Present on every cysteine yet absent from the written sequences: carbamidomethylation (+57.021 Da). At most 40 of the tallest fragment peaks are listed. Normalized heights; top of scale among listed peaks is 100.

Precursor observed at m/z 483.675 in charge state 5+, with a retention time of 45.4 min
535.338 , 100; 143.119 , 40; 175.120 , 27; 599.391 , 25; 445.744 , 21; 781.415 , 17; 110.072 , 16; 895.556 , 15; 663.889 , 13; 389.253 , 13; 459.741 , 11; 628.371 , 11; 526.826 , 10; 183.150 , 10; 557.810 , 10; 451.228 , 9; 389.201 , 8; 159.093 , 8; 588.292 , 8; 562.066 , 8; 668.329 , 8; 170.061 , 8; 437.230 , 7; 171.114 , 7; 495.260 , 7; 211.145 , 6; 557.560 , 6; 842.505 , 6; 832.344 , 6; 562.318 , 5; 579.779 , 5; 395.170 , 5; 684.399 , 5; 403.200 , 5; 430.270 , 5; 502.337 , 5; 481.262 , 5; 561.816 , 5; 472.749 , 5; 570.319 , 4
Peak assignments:
175.120: y1
430.270: y6++
535.338: y8++
628.371: y10++
663.889: y11++
171.114: b2
842.505: y6-NH3
526.826: y8-NH3++
143.119: a2
183.150: internal-PI-CO
211.145: internal-PI
395.170: internal-HAAD
110.072: Imm-H
159.093: Imm-W
Interpretation: GLLGRWGPNHAADPIITRWKR, high
Modified residues: none
Explained intensity: 53%
Bonds covered: 6 of 20
Source protein: ADP-ribose pyrophosphatase, mitochondrial (NUDT9, Q9BW91)
Location: 160-180
Protein's organism: Homo sapiens
Observed mass: 2413.339 Da

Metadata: The origin of the sample is Homo sapiens. Enzyme used for proteolysis: trypsin. Peptide fragmentation: HCD.